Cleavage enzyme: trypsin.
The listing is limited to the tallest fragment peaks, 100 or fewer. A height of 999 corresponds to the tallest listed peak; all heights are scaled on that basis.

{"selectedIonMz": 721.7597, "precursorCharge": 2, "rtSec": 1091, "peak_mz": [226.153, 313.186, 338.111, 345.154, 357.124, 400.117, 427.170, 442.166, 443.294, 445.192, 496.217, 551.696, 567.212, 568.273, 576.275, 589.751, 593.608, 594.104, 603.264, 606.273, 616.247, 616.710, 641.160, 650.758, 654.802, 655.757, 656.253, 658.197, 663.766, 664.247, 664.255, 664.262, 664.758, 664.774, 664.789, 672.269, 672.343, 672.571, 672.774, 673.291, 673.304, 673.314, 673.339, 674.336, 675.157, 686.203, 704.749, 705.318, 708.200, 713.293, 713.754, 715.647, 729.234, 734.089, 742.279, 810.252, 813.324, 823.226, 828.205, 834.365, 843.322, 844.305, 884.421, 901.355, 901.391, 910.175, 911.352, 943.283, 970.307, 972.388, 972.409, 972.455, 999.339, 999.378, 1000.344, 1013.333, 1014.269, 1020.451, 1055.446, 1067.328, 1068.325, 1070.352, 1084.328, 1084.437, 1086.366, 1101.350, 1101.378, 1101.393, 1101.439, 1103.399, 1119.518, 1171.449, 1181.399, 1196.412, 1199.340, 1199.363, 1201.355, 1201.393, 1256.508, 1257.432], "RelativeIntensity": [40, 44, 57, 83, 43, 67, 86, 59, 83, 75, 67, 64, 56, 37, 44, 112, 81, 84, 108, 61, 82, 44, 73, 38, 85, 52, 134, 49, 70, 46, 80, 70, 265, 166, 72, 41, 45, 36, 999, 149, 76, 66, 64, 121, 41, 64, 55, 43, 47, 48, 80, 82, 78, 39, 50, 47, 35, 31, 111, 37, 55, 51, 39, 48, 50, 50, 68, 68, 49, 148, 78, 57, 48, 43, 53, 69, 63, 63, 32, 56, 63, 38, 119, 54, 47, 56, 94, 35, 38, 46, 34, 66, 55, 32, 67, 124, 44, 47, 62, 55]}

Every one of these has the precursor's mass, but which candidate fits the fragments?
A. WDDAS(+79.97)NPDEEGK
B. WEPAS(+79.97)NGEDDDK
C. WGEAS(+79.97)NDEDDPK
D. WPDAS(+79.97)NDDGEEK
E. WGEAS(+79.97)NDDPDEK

WGEAS(+79.97)NDEDDPK (C).

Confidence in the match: 99%
Assignments:
y(5)	603.264
y(8)	999.339
y(9)	1070.352
b(9)	1084.328
b(10)	1199.363
y(8)-H3PO4	901.355
y(9)-H3PO4	972.388
y(10)-H3PO4	1101.439
y(10)-H2O	1181.399
b(6)-NH3	708.200
b(7)-H3PO4	742.279
b(7)-NH3	823.226
b(10)-H3PO4	1101.378
a(3)	345.154
precursor-H3PO4²⁺	672.774
y(8) isotope	1000.344